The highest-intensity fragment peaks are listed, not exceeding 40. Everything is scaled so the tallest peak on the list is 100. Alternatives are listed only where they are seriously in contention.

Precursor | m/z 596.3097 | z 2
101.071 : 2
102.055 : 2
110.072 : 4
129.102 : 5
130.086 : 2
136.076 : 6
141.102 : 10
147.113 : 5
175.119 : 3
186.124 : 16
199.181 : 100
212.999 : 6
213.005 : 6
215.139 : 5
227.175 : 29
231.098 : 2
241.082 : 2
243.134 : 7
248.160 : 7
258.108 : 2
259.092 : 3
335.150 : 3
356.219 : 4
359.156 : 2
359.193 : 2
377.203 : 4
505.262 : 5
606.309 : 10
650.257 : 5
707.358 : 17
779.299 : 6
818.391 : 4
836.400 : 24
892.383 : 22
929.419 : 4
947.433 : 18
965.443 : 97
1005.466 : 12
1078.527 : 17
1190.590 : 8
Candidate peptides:
* IIEETTQETK: 0.99
Elemental formula: C50H86N12O21 | Theoretical neutral mass: 1190.6030 Da | Cleavages seen: 9 of 9 | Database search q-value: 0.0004 | Observed mass: 1190.605 Da | Order taken from the database: none
Assignments:
101.071,imm(Q)
102.055,imm(E)
129.102,y1-H2O
130.086,y1-NH3
147.113,y1
199.181,a2
215.139,internal-IE-CO
227.175,b2
231.098,internal-ET
241.082,internal-EE-H2O
243.134,internal-IE
248.160,y2
258.108,internal-QE
259.092,internal-EE
356.219,b3
359.156,internal-TQE
359.193,y3-H2O
377.203,y3
505.262,y4
606.309,y5
707.358,y6
818.391,y7-H2O
836.400,y7
947.433,y8-H2O
965.443,y8
1078.527,y9

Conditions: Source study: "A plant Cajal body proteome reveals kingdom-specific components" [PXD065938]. This one is from Nicotiana benthamiana. Conditions of this sample: material: leaf; extract: streptavidin-enriched biotinylated proteins; treatment: biotin labelling; method: Q Exactive HF, top7; pooled peak list. Protein cleavage by trypsin. Processing: isotope clusters collapsed and converted to charge 1; other peaks left as measured.